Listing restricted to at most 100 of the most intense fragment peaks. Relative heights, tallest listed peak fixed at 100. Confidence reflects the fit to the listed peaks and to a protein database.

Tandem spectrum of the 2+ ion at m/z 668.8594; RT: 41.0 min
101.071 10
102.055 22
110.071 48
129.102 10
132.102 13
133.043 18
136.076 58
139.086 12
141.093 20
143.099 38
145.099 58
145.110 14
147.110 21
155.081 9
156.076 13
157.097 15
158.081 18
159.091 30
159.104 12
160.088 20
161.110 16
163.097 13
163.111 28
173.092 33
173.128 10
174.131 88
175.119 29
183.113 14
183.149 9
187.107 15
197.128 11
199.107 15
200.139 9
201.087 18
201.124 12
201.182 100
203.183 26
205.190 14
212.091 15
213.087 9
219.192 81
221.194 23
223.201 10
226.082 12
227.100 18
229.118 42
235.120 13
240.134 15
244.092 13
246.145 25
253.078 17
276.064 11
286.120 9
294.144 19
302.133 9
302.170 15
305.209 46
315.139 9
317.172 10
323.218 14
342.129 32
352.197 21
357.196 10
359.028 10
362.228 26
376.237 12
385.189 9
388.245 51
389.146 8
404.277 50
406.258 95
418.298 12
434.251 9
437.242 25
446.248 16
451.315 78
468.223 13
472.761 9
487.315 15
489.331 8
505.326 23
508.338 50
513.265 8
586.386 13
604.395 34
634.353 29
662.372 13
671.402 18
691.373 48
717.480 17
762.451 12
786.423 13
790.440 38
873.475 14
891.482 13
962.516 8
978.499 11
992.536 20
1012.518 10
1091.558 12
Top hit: [+304.2054]-TPMGVTAENL (confidence 90%)
Chemical formula: C50[13C]7H97N14[15N]O19S | Bond coverage: 8 of 9 | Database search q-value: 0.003 | Source protein: 3-ketoacyl-CoA thiolase, mitochondrial (C7M84_010814, A0A3R7PGB4) | Position in protein: 161-170 | Species: Penaeus vannamei | Observed mass: 1335.704 Da
Matched peaks: y1+ at 132.102 | y2+ at 246.145 | b1+ at 406.258 | b3+ at 634.353 | b4+ at 691.373 | b5+ at 790.440 | b6+ at 891.482 | b7+ at 962.516 | b8+ at 1091.558 | y2-NH3+ at 229.118 | b6-H2O+ at 873.475 | a5+ at 762.451 | imm E at 102.055 | tag ion at 305.209

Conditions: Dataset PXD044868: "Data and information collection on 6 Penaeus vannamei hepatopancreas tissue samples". Source species: Penaeus vannamei. Sample conditions: material: hepatopancreas; treatment: white spot syndrome virus infection; time: 12 h post infection. Proteolysis: trypsin. Recorded on Q Exactive HF.